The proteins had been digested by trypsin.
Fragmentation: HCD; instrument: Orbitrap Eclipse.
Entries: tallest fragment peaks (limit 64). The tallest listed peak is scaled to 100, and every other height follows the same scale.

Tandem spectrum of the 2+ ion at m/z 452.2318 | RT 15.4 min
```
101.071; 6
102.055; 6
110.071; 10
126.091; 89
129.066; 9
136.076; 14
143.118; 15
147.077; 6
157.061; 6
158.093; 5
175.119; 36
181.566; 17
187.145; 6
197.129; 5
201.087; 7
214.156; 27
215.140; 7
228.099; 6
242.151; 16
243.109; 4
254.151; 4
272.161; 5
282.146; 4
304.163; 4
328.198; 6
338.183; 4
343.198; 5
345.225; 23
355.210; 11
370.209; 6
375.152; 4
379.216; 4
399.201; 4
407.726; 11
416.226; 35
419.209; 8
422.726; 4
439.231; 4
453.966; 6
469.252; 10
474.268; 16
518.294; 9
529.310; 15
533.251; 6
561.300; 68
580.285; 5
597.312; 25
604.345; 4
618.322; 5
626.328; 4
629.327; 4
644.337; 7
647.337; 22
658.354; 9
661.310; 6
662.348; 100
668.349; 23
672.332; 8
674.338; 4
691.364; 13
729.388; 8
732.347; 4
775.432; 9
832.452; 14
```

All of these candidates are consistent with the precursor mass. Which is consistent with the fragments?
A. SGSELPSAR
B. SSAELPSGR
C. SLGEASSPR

Which one? B, SSAELPSGR. Count of matched b and y ions: 2 for A, 6 for B and 1 for C.

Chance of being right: 99%
Assigned peaks: [(102.055, "immonium E"), (147.077, "a2"), (157.061, "b2-H2O"), (158.093, "y1-NH3"), (175.119, "y1"), (228.099, "b3-H2O"), (375.152, "b4"), (399.201, "y4-NH3"), (416.226, "y4"), (529.310, "y5"), (658.354, "y6"), (729.388, "y7")]